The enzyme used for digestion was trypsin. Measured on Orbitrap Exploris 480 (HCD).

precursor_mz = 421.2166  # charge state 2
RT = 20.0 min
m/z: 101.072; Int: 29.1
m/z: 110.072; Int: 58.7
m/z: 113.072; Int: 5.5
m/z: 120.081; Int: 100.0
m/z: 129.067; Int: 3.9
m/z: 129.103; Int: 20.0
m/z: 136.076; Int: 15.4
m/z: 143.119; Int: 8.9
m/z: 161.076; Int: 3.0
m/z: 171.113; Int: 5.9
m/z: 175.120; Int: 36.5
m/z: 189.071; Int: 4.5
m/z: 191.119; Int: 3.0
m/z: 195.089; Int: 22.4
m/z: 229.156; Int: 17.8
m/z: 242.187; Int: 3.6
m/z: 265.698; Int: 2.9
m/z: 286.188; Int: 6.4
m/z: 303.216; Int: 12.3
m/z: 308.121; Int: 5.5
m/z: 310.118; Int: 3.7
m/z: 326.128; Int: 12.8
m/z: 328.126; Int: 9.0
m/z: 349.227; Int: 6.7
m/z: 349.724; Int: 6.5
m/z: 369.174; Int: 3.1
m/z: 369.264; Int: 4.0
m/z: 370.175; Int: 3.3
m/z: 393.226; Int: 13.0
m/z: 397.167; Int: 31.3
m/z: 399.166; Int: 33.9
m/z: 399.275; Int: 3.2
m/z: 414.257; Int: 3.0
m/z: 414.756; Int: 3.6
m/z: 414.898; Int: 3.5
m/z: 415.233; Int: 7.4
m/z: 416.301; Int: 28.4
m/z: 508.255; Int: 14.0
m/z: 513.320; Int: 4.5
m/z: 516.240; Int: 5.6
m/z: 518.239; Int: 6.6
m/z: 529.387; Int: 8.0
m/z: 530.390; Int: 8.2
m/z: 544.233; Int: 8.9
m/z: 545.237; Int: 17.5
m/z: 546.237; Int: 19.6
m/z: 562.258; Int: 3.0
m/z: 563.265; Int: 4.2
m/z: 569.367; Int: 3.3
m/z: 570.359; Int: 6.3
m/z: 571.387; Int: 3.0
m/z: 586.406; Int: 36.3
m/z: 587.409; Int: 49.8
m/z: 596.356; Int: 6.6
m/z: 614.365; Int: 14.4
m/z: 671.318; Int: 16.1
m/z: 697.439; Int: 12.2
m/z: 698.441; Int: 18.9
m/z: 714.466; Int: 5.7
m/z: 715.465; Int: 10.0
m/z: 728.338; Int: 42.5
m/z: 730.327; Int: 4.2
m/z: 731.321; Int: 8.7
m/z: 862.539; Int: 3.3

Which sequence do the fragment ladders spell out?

With a charge of 2+, the precursor at m/z 421.2166 amounts to 840.419 Da as a neutral molecule.

y series, read from the C-terminus, beginning at water plus a proton (19.018):
y1 175.120: +156.102 = R
y3 393.226: +218.106 = possibly A + F
y4 508.255: +115.029 = D
y5 671.318: +163.063 = Y
y6 728.338: +57.020 = G
Beyond the last y ion, up to the whole peptide (MH+): 113.09 = L/I

Result: LGYD<218.106>R, incomplete where a mass is shown. I and L are not distinguished.

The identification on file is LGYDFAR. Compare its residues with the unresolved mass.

The gap of 218.106 is FA, calculated 218.106.
The peptide's calculated mass is 840.413 Da.

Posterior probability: 0.99
Fragment matches: imm. F 120.081, y6 728.338, y1 175.120, y5 671.318, imm. Y 136.076, y4 508.255, y3 393.226, a2 143.119, b2 171.113
Probable second peptide in the scan: HGMAFQGLLKR (3+, m/z 419.90): b2 195.089, y2 303.216, b3 326.128, b4 397.167, y3 416.301, y4 529.387, b5 544.233, y5 586.406, y6 714.466